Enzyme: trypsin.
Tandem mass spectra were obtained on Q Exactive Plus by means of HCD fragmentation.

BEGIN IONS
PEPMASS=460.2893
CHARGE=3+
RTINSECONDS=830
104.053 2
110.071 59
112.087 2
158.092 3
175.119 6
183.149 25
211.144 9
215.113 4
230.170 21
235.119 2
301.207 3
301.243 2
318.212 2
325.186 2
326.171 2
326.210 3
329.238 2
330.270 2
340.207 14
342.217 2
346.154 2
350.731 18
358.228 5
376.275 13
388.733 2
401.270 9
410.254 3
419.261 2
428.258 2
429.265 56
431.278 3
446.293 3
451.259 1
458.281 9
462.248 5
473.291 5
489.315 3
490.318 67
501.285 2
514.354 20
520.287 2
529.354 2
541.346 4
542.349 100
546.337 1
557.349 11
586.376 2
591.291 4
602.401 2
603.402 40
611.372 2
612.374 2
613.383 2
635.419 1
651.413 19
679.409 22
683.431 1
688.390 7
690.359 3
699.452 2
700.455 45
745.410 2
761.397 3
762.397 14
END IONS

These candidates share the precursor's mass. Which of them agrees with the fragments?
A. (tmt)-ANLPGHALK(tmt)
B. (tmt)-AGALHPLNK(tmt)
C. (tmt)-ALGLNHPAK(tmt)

The answer is B, (tmt)-AGALHPLNK(tmt). Number of matched b and y ions: 2 for A, 13 for B and 2 for C.

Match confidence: 99%
Ion assignments: 542.349 = b4, 490.318 = y2, 110.071 = immonium H, 429.265 = b3, 700.455 = y4, 603.402 = y3, 183.149 = internal PL-CO, 679.409 = b5, 230.170 = whole tag, 514.354 = a4, 651.413 = a5, 350.731 = y4 2+, 340.207 = b5 2+, 376.275 = y1, 211.144 = internal PL, 401.270 = a3, 473.291 = y2-NH3, 462.248 = internal HPLN, 358.228 = b2, 301.207 = b1, 342.217 = y4-NH3 2+, 325.186 = internal PLN, 235.119 = internal HP, 388.733 = b6 2+, 419.261 = y5 2+, 586.376 = y3-NH3, 683.431 = y4-NH3